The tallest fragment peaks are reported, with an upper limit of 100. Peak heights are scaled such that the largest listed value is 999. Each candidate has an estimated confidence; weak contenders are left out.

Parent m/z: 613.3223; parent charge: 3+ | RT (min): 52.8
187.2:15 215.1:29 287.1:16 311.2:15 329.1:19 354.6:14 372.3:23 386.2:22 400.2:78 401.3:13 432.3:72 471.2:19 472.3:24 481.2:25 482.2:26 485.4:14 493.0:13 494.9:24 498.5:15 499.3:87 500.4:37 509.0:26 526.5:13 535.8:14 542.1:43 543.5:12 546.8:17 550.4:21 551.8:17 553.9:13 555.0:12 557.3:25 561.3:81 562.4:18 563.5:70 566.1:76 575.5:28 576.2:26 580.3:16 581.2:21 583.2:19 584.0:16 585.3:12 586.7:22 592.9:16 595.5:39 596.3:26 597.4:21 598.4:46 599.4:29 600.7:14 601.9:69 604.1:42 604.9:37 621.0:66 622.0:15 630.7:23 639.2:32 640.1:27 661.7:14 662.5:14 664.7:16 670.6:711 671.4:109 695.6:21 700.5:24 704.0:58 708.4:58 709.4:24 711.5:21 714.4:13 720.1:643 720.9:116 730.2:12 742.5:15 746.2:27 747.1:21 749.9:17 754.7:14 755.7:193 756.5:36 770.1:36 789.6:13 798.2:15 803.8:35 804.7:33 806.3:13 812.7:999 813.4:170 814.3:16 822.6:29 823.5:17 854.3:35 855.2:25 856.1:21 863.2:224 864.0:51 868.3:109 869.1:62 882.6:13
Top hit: ITNAVVDRFNFEGSLR, probability 99%
Monoisotopic mass: 1836.9482 Da; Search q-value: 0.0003; Stretches of unproven order: D7-N10, G13-R16
Fragment annotation:
  215.1 b2+
  400.2 b4+
  401.3 b4+ isotope
  432.3 y4+
  482.2 b5-NH3+
  499.3 b5+
  500.4 b5+ isotope
  561.3 y5+
  562.4 y5+ isotope
  598.4 b6+
  670.6 y11++
  708.4 y6+
  709.4 y6+ isotope
  720.1 y12++
  755.7 y13++
  812.7 y14++
  863.2 y15++

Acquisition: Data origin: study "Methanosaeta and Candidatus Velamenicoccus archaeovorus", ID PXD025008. Conditions of this sample: run type: fraction series; organism: Methanosaeta and Candidatus Velamenicoccus archaeovorus (enrichment culture); material: cells; medium: methanogenic medium with limonene as carbon source; fraction: gel slice 10. Cleavage enzyme: trypsin. The mass spectrometer used was LTQ Orbitrap Velos, with CID as the fragmentation method. The fragment scans are low resolution (about ±0.5 m/z).